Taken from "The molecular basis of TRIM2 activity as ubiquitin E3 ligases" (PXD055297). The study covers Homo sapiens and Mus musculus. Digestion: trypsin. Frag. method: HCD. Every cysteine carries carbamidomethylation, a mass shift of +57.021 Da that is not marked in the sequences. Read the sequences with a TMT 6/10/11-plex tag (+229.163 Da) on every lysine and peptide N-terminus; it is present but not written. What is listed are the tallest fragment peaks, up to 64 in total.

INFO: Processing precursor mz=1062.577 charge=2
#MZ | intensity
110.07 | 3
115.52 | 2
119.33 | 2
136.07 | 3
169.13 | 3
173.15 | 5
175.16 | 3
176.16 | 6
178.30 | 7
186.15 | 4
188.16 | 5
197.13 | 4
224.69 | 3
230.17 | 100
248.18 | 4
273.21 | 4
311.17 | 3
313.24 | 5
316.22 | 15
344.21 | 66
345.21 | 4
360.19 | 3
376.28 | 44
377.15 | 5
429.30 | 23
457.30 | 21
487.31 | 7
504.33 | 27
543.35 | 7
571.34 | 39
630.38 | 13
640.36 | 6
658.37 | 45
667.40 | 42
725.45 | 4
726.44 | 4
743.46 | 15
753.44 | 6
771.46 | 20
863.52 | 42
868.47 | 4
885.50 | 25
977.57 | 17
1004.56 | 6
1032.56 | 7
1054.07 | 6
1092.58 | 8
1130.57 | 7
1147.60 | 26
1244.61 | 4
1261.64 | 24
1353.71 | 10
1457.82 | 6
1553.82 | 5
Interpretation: NINSINFDNPVYQK 0.99
Explained intensity: 89%
Bond coverage: 12 of 13
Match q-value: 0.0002
Order not fixed by the main ion series: P10-V11
Labelled peaks: Imm-Y (136.07), int. PV-CO (169.13), int. PV (197.13), intact tag (230.17), a1 (316.22), b1 (344.21), int. PVY (360.19), y1 (376.28), int. NFD (377.15), a2 (429.30), b2 (457.30), y2-NH3 (487.31), y2 (504.33), a3 (543.35), b3 (571.34), a4 (630.38), b4-H2O (640.36), b4 (658.37), y3 (667.40), a5 (743.46), b5-H2O (753.44), b5 (771.46), y5 (863.52), b6-NH3 (868.47), b6 (885.50), y6 (977.57), prec-NH3²⁺ (1054.07), y7 (1092.58), b8-NH3 (1130.57), b8 (1147.60), b9-NH3 (1244.61), b9 (1261.64), y9 (1353.71), y11 (1553.82)